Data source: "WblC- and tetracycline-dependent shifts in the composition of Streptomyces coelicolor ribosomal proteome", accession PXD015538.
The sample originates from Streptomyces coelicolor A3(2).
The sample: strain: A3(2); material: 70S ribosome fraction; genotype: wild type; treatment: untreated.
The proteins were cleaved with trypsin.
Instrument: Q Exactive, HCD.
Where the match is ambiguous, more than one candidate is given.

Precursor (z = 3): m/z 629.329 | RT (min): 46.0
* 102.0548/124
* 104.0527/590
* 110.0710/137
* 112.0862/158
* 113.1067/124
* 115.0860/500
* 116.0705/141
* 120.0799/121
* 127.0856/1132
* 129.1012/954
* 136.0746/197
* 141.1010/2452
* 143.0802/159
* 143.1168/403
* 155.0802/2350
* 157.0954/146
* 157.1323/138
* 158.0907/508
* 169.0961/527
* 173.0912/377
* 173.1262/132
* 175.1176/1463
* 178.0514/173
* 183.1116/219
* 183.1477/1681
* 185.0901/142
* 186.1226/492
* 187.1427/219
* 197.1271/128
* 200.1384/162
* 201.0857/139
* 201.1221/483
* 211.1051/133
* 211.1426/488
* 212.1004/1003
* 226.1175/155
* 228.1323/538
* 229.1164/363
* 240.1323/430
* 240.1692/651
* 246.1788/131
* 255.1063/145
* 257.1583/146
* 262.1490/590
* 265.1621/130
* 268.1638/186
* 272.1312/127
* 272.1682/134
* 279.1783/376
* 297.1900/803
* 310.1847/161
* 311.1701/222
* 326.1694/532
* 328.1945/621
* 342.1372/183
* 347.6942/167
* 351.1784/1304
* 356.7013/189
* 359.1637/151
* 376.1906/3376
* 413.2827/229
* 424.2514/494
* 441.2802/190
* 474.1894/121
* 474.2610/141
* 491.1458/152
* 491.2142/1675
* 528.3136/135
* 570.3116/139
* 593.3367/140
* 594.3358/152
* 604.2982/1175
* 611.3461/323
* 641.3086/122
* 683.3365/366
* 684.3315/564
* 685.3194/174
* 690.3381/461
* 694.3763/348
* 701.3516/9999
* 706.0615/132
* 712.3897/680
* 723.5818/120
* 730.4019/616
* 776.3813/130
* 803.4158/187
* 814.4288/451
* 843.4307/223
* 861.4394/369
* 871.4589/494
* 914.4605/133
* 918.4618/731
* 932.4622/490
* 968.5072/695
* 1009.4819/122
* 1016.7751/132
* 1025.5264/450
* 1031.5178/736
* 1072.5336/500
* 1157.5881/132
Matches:
#1 (cam)-KAALSTTMGPGIPLDSNR (0.85)
#2 other (0.15)
Molecular formula: C79H136N24O27S
Bond coverage: 15 of 17
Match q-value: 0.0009
Organism: Streptomyces coelicolor
Precursor neutral mass: 1884.965 Da
Residues whose order the peaks leave open: S16-N17
Assigned peaks:
- y1, 175.12
- y3, 376.19
- y4, 491.21
- y5, 604.30
- y6, 701.35
- y6^2+, 351.18
- y7, 814.43
- y8, 871.46
- y9, 968.51
- y10, 1025.53
- b1, 186.12
- b2, 257.16
- b3, 328.19
- b4, 441.28
- b5, 528.31
- b7, 730.40
- b8, 861.44
- b9, 918.46
- b11, 1072.53
- y1-NH3, 158.09
- y2-NH3, 272.13
- y3-NH3, 359.16
- y4-NH3, 474.19
- y6-H2O, 683.34
- b2-NH3, 240.13
- b2-H2O^2+, 120.08
- b3-H2O, 310.18
- b3-NH3, 311.17
- b4-NH3, 424.25
- b6-H2O, 611.35
- b7-H2O, 712.39
- b7-H2O^2+, 356.70
- b8-H2O, 843.43
- a4, 413.28
- int. AA-CO, 115.09
- int. GP-CO, 127.09
- int. AA, 143.08
- int. GP, 155.08
- int. LS-CO, 173.13
- int. LS-H2O, 183.11
- int. IP-CO, 183.15
- int. LS, 201.12
- int. IP, 211.14
- int. GPG, 212.10
- int. LD, 229.12
- int. PGI, 268.16
- int. PLD, 326.17
- imm M, 104.05
- imm R-NH3, 112.09